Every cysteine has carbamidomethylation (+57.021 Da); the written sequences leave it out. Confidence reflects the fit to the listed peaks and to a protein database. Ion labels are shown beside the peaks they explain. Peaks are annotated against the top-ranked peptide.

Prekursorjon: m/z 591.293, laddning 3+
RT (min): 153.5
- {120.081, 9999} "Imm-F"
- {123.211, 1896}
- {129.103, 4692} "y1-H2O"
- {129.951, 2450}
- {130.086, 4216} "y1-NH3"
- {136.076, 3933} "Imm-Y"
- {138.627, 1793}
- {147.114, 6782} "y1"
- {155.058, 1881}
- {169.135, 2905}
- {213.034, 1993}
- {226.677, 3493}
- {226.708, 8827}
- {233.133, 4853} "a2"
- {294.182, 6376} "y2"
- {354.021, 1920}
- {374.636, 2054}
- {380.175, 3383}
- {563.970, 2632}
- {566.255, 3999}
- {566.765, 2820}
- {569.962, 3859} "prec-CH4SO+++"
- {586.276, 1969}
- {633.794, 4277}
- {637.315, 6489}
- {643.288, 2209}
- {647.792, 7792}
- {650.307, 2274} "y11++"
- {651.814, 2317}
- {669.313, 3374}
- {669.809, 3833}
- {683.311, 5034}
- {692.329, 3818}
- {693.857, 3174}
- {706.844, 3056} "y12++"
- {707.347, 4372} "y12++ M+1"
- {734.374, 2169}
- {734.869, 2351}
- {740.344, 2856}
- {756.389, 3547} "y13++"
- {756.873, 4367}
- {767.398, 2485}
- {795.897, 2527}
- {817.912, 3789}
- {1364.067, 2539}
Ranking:
* M(ox)LVLFETSVGYAIFK and a calcium ion in place of two protons (+37.947 Da), position not fixed by the fragments, probability 0.40

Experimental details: Taxon: Homo sapiens. Recorded for this sample: strain: HEK293T; material: nuclear extract; extract: pull-down with biotinylated G4-containing core promoter DNA; treatment: TMPyP4; dose: 20 µM. Protease for the digest: trypsin. The mass spectrometer used was Orbitrap Exploris 480, with HCD as the fragmentation method.